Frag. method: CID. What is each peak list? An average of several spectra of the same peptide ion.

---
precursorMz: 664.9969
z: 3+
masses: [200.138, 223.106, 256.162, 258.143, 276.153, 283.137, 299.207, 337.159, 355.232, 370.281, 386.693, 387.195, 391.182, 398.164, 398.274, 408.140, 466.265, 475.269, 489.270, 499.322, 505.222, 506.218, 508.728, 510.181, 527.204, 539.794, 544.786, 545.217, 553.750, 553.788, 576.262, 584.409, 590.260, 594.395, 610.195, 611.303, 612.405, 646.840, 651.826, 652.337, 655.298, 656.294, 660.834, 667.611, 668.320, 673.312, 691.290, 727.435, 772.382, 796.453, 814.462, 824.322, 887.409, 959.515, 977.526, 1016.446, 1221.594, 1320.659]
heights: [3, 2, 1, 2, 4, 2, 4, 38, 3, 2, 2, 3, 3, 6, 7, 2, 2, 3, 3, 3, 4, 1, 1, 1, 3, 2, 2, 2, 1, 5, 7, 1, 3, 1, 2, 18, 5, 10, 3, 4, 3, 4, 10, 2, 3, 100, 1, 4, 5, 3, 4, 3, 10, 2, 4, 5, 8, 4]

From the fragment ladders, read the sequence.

Converting the precursor at m/z 664.9969 (3+) to neutral mass gives 1991.969 Da.

Reading the y ions from the C-terminus, with water plus a proton (19.018) as the start:
y2 276.153: +257.135 = perhaps A + W, or E + K, or R + T (order unknown)
y3 391.182: +115.029 = D
y4 505.222: +114.040 = N
y5 576.262: +71.040 = A
y6 673.312: +97.050 = P
y7 772.382: +99.070 = V
y8 887.409: +115.027 = D
y9 1016.446: +129.037 = E
The last y ion falls 976.53 short of MH+, which corresponds to an unassigned stretch

We read the b series from the N-terminus, starting from a proton (1.007):
b2 200.138: +199.131 = perhaps A + K (order unknown)
b3 299.207: +99.069 = V
b4 398.274: +99.067 = V
b5 499.322: +101.048 = T
b6 612.405: +113.083 = L/I
b7 727.435: +115.030 = D
b8 814.462: +87.027 = S
b9 977.526: +163.064 = Y
b11 1221.594: +244.068 = perhaps D + E (order unknown)
b12 1320.659: +99.065 = V

Result: [199.131 Da]VVTLDSYEDVPAND[257.135 Da], incomplete where a mass is shown. I and L are not distinguished.

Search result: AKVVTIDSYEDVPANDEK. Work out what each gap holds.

- AK: calculated 199.132, observed 199.131
- EK: calculated 257.138, observed 257.135
The peptide's calculated mass is 1991.969 Da.

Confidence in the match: 99%
Marked peaks:
  200.138 b2
  258.143 y2-H2O
  276.153 y2
  283.137 int PAN
  299.207 b3
  337.159 y6(2+)
  370.281 a4
  386.693 y7(2+)
  391.182 y3
  398.164 int PAND
  398.274 b4
  408.140 int YED
  489.270 b9(2+)
  499.322 b5
  505.222 y4
  506.218 y4 isotope
  508.728 y9(2+)
  527.204 int PANDE
  544.786 b10-H2O(2+)
  553.788 b10(2+)
  576.262 y5
  584.409 a6
  590.260 y10(2+)
  594.395 b6-H2O
  611.303 b11(2+)
  612.405 b6
  651.826 b12-H2O(2+)
  652.337 b12-H2O(2+) isotope
  655.298 y6-H2O
  656.294 y6-NH3
  660.834 b12(2+)
  673.312 y6
  691.290 y12(2+)
  727.435 b7
  772.382 y7
  796.453 b8-H2O
  814.462 b8
  887.409 y8
  959.515 b9-H2O
  977.526 b9
  1016.446 y9
  1221.594 b11
  1320.659 b12